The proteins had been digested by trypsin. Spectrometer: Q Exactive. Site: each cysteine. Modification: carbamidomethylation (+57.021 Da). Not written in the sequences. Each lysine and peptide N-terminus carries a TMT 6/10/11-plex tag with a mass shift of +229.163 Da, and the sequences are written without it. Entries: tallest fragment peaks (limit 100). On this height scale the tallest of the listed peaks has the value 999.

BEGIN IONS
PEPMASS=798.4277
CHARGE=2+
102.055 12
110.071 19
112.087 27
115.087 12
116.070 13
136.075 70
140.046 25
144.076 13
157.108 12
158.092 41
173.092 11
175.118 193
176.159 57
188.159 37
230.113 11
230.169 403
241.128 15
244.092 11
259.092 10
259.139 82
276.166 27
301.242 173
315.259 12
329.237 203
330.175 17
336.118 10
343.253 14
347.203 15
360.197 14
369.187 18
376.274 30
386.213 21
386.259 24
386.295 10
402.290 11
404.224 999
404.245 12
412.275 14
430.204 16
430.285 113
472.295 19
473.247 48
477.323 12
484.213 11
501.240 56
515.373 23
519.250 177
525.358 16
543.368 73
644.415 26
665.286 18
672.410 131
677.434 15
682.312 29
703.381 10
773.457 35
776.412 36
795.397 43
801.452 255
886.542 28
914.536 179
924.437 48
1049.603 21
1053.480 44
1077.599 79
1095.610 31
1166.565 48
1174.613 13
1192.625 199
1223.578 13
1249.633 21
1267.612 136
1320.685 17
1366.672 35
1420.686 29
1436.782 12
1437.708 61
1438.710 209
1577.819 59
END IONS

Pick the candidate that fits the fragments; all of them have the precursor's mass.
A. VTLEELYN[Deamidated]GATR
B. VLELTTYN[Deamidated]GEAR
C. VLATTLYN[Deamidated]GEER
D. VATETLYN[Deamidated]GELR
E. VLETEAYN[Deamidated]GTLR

Choose A, VTLEELYN[Deamidated]GATR.

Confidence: firm
Annotation:
- 404.224: y4
- 230.169: intact tag
- 801.452: b5
- 329.237: b1
- 1192.625: b8
- 175.118: y1
- 914.536: b6
- 519.250: y5
- 301.242: a1
- 1267.612: y11
- 672.410: b4
- 430.285: b2
- 259.139: y2-NH3
- 1077.599: b7
- 543.368: b3
- 136.075: immonium Y
- 501.240: y5-H2O
- 924.437: y8
- 1166.565: y10
- 1053.480: y9
- 795.397: y7
- 158.092: y1-NH3
- 773.457: a5
- 682.312: y6
- 886.542: a6
- 112.087: immonium R-NH3
- 276.166: y2
- 644.415: a4
- 515.373: a3
- 386.213: y4-H2O
- 1049.603: a7
- 665.286: y6-NH3
- 330.175: y3-NH3
- 1320.685: b10
- 525.358: b3-H2O
- 347.203: y3
- 412.275: b2-H2O
- 1174.613: b8-H2O
- 102.055: immonium E
- 157.108: y1-H2O
- 402.290: a2
- 173.092: int. AT
- 244.092: int. N[Deamidated]GA
- 230.113: int. GAT
- 259.092: int. EE
- 336.118: int. YN[Deamidated]G